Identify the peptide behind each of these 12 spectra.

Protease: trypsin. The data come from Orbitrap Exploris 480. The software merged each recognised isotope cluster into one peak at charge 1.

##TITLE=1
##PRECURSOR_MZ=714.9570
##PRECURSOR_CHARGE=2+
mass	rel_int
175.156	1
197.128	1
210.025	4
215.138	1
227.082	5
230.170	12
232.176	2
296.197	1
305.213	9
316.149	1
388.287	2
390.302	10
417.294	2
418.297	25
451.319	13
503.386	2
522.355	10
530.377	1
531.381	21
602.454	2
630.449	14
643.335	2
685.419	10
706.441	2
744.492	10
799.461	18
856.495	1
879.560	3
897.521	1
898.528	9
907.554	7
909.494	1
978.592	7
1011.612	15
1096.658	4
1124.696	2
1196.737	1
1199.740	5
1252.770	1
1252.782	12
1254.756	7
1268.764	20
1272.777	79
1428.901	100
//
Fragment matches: 451.32 y1 +K[TMTpro], 522.36 y2 +A, 685.42 y3 +Y, 799.46 y4 +N, 898.53 y5 +V, 1011.61 y6 +L, 418.30 b1 +[TMTpro]-I, 531.38 b2 +L, 630.45 b3 +V, 744.49 b4 +N, 907.55 b5 +Y, 978.59 b6 +A, 390.30 a1, 503.39 a2, 602.45 a3, 879.56 a5, 706.44 precursor-17^2+, 1428.90 precursor, 305.21 whole tag
Suggested sequence: [TMTpro]-ILVNYAK[TMTpro], probable
Formula: C55[13C]14H115N11[15N]4O16
Precursor mass error: -0.2 ppm
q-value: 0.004
Observed mass: 1427.899 Da

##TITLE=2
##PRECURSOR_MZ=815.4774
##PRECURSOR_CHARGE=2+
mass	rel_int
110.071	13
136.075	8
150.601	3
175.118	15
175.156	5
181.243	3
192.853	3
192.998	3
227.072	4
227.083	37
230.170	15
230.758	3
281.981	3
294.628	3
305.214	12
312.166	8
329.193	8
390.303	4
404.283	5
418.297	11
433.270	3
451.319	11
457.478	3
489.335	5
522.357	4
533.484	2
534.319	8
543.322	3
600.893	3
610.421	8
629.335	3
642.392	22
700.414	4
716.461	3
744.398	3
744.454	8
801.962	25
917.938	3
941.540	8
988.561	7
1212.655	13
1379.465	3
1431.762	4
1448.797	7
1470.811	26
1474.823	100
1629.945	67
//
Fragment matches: 175.12 y1 +R, 329.19 y3 +PG, 543.32 y5 +TL, 642.39 y6 +V, 941.54 y9 +AID, 1212.66 y12 +AAE, 418.30 b1 +[TMTpro]-L, 489.34 b2 +A, 988.56 b7, 312.17 y3-17, 390.30 a1, 1629.95 precursor, 305.21 whole tag
Suggested sequence: [TMTpro]-LAAEAIDVTLPGR, secure
Formula: C66[13C]7H125N17[15N]2O22
Precursor mass error: -1.2 ppm
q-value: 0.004
Observed mass: 1628.940 Da

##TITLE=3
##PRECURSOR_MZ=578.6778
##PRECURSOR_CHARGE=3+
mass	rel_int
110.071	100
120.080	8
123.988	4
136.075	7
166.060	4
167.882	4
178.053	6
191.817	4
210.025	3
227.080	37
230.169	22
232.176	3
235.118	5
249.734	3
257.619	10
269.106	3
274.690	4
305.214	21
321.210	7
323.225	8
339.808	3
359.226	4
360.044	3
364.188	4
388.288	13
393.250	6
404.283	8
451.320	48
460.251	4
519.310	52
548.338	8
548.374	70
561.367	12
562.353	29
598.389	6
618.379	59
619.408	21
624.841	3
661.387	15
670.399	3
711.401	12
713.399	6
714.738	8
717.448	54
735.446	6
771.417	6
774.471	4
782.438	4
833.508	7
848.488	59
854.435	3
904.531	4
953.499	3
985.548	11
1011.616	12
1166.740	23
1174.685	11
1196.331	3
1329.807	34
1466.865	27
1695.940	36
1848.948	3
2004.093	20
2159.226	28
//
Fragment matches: 451.32 y1 +K[TMTpro], 598.39 y2 +F, 735.45 y3 +H, 661.39 b3 +[TMTpro]-INE, 774.47 b4 +L, 110.07 immonium H, 120.08 immonium F, 305.21 whole tag
Suggested sequence: [TMTpro]-INELQPHFK[TMTpro], probable
Formula: C68[13C]14H130N16[15N]4O20
Precursor mass error: -0.3 ppm
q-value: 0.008
Observed mass: 1733.012 Da

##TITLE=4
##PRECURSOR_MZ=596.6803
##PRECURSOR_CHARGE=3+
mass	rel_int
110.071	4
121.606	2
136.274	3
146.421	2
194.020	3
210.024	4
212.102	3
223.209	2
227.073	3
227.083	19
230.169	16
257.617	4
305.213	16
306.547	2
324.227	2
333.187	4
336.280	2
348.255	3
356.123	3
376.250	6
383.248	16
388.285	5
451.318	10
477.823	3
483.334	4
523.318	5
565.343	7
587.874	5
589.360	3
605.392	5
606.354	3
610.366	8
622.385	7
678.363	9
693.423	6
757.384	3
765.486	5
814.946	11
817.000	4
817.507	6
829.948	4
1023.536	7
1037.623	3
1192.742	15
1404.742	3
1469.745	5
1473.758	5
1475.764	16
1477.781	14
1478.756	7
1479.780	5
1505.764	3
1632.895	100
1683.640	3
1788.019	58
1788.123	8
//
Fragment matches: 451.32 y1 +K[TMTpro], 765.49 y4 +GTR, 383.25 y4^2+, 376.25 b1 +[TMTpro]-A, 523.32 b2 +F, 622.39 b3 +V, 693.42 b4 +A, 1023.54 b7 +SQD, 348.26 a1, 1788.02 precursor, 305.21 whole tag
Suggested sequence: [TMTpro]-AFVASQDGTRK[TMTpro], probable
Formula: C66[13C]14H132N18[15N]4O23
Precursor mass error: +0.2 ppm
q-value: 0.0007
Observed mass: 1787.019 Da

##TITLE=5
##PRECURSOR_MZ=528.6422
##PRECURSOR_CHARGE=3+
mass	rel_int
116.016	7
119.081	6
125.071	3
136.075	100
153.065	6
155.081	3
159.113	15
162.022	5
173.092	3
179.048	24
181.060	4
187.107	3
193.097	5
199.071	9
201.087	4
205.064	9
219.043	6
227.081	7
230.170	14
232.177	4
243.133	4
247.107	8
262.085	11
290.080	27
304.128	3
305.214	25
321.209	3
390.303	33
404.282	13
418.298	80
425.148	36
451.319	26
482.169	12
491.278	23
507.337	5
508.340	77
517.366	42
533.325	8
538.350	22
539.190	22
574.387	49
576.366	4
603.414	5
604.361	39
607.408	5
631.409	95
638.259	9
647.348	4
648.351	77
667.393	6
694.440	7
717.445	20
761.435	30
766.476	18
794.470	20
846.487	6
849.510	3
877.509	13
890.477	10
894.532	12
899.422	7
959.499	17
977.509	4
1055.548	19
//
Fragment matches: 451.32 y1 +K[TMTpro], 538.35 y2 +S, 667.39 y3 +E, 491.28 b2 +[TMTpro]-AD, 604.36 b3 +L, 717.45 b4 +L, 846.49 b5 +E, 576.37 a3, 305.21 whole tag
Suggested sequence: [TMTpro]-ADLLEAESK[TMTpro], probable
Formula: C57[13C]14H120N12[15N]4O23
Precursor mass error: -1.0 ppm
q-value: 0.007
Observed mass: 1582.905 Da

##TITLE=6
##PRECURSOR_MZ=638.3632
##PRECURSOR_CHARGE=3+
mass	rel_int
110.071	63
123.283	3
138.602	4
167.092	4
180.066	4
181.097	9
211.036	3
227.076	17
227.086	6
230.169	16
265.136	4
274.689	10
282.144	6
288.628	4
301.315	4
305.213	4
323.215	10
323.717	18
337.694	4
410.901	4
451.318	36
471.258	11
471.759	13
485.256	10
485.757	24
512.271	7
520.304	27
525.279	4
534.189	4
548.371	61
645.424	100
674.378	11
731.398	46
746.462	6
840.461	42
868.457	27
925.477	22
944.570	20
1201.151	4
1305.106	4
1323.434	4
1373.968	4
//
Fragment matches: 451.32 y1 +K[TMTpro], 548.37 y2 +P, 274.69 y2^2+, 645.42 y3 +P, 323.22 y3^2+, 944.57 y6 +PTT, 485.26 b5^2+, 305.21 whole tag
Suggested sequence: [Acetyl]-M[Oxidation]LSM[Oxidation]K[TMTpro]PTTPPK[TMTpro], secure
Formula: C72[13C]14H147N15[15N]4O24S2
Precursor mass error: +1.0 ppm
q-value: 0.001
Observed mass: 1912.068 Da

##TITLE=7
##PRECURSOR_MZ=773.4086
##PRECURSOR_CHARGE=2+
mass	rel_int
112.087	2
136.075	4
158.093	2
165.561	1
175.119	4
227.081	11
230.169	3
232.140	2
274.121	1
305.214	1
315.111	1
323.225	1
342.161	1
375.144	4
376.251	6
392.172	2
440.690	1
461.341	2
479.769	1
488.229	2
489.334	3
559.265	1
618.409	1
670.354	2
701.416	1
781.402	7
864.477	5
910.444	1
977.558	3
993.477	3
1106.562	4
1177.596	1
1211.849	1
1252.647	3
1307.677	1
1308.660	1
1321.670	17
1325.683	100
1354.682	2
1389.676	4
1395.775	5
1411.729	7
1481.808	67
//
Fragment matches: 175.12 y1 +R, 232.14 y2 +G, 392.17 y3 +C[Carbamidomethyl], 781.40 y6 +YLL, 910.44 y7 +E, 376.25 b1 +[TMTpro]-A, 489.33 b2 +L, 158.09 y1-17, 375.14 y3-17, 488.23 y4-17, 993.48 y8-64, 1106.56 y9-64, 701.42 b4-64, 864.48 b5-64, 977.56 b6-64, 461.34 a2, 112.09 immonium R-17, 136.08 immonium Y, 305.21 whole tag
Suggested sequence: [TMTpro]-ALM[Oxidation]EYLLC[Carbamidomethyl]GR, probable
Formula: C61[13C]7H113N15[15N]2O19S2
Precursor mass error: +0.7 ppm
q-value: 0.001
Observed mass: 1544.803 Da

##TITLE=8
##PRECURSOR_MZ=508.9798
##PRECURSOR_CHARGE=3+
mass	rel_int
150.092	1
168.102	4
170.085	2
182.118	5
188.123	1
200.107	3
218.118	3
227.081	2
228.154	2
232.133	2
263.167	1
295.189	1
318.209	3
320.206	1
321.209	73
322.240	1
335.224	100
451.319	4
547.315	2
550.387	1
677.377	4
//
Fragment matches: 451.32 y1 +K[TMTpro], 550.39 y2 +V, 677.38 b4
Suggested sequence: [TMTpro]-GSLDLQGVK[TMTpro], probable
Formula: C55[13C]14H119N13[15N]4O20
Precursor mass error: +0.5 ppm
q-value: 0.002
Observed mass: 1523.918 Da

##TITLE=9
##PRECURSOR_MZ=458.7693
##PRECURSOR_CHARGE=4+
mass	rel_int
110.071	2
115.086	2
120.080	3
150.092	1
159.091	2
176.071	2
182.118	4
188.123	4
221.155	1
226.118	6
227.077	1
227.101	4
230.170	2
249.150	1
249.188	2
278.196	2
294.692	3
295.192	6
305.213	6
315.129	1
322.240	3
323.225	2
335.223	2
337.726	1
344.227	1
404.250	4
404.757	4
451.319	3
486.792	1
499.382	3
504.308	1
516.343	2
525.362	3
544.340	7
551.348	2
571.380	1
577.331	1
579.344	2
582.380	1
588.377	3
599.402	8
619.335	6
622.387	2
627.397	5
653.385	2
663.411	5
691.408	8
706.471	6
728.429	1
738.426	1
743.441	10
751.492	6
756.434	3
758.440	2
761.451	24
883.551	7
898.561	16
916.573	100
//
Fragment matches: 451.32 y1 +K[TMTpro], 588.38 y2 +H, 294.69 y2^2+, 344.23 y3^2+ +V, 486.79 y6^2+ +DAV, 504.31 b2 +[TMTpro]-AQ, 619.34 b3 +D, 110.07 immonium H, 305.21 whole tag
Suggested sequence: [TMTpro]-AQDLQDAVVHK[TMTpro], probable
Formula: C68[13C]14H136N18[15N]4O24
Precursor mass error: +1.7 ppm
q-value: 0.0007
Observed mass: 1831.048 Da

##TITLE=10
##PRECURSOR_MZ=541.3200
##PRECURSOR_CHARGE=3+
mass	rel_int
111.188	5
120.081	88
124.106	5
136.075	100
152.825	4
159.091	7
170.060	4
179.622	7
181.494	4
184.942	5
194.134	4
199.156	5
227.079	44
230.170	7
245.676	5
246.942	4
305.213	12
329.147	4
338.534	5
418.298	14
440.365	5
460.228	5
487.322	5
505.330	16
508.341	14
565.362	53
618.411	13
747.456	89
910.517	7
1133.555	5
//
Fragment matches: 508.34 y2 +GK[TMTpro], 565.36 y3 +G, 418.30 b1 +[TMTpro]-L, 505.33 b2 +S, 618.41 b3 +L, 747.46 b4 +E, 910.52 b5 +Y, 487.32 b2-18, 120.08 immonium F, 136.08 immonium Y, 305.21 whole tag
Suggested sequence: [TMTpro]-LSLEYFGGK[TMTpro], secure
Formula: C64[13C]14H122N12[15N]4O20
Precursor mass error: +0.6 ppm
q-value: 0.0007
Observed mass: 1620.938 Da

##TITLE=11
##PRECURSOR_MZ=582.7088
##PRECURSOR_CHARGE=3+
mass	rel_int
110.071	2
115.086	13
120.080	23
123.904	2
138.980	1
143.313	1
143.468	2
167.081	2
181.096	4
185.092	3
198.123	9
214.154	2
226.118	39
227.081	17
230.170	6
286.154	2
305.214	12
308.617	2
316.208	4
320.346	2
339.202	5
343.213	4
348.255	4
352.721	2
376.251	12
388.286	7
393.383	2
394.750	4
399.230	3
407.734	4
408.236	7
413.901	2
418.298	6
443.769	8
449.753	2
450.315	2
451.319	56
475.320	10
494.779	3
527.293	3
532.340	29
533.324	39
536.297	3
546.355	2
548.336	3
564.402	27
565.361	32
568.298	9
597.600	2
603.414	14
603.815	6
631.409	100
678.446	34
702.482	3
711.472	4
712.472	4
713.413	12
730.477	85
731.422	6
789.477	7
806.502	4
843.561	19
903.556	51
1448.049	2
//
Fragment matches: 451.32 y1 +K[TMTpro], 565.36 y2 +N, 678.45 y3 +L, 806.50 y4 +Q, 903.56 y5 +P, 376.25 b1 +[TMTpro]-A, 475.32 b2 +V, 532.34 b3 +G, 631.41 b4 +V, 730.48 b5 +V, 843.56 b6 +I, 548.34 y2-17, 789.48 y4-17, 443.77 y5-17^2+, 712.47 b5-18, 348.26 a1, 603.41 a4, 702.48 a5, 198.12 internal PQ-28, 226.12 internal PQ, 339.20 internal IPQ, 305.21 whole tag
Suggested sequence: [TMTpro]-AVGVVIPQLNK[TMTpro], secure
Formula: C68[13C]14H142N16[15N]4O20
Precursor mass error: -0.8 ppm
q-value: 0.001
Observed mass: 1745.105 Da

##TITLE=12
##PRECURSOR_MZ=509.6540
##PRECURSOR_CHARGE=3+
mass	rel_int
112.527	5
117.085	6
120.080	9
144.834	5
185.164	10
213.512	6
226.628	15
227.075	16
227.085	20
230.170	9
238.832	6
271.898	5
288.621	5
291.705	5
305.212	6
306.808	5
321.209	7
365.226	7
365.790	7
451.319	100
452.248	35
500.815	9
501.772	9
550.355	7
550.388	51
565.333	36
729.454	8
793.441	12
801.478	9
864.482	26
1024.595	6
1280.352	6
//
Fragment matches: 451.32 y1 +K[TMTpro], 550.39 y2 +V, 452.25 b1 +[TMTpro]-M[Oxidation], 565.33 b2 +L, 793.44 b4 +LD, 864.48 b5 +A, 305.21 whole tag
Suggested sequence: [TMTpro]-M[Oxidation]LLDALVK[TMTpro], secure
Formula: C57[13C]14H125N11[15N]4O18S
Precursor mass error: +0.2 ppm
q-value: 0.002
Observed mass: 1525.940 Da